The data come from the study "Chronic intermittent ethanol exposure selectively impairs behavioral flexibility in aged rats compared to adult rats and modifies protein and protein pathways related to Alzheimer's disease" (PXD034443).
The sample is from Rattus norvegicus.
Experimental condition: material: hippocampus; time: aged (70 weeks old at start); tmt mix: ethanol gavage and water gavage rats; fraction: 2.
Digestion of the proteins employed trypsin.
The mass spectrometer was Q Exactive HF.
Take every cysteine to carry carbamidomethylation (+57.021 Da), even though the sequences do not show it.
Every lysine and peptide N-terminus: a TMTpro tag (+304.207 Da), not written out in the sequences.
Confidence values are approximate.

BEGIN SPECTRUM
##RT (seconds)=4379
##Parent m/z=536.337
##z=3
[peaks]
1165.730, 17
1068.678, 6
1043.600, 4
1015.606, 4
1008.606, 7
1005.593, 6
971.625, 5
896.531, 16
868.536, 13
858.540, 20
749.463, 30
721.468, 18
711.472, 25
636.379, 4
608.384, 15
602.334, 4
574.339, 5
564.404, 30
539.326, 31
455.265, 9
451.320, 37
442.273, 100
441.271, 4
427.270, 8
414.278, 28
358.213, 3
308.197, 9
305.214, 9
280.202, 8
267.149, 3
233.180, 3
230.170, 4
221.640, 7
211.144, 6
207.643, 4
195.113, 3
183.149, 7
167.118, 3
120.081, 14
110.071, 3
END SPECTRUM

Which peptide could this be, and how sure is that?
HPPLFFLK
Assignment confidence: 99%

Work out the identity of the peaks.
451.320 y1, 564.404 y2, 711.472 y3, 858.540 y4, 971.625 y5, 1068.678 y6, 1165.730 y7, 442.273 b1, 221.640 b1++, 539.326 b2, 636.379 b3, 749.463 b4, 896.531 b5, 1043.600 b6, 414.278 a1, 608.384 a3, 721.468 a4, 868.536 a5, 1015.606 a6, 167.118 int. PP-CO, 183.149 int. PL-CO, 195.113 int. PP, 211.144 int. PL, 308.197 int. PPL, 358.213 int. PLF, 455.265 int. PPLF, 602.334 int. PPLFF, 110.071 H immonium, 120.081 F immonium, 305.214 whole tag

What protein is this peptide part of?
ATP-binding cassette, subfamily A (ABC1), member 8a (Abca8a, D3ZCF8), residues 438 to 445.

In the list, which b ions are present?
b1, b2, b3, b4, b5 and b6.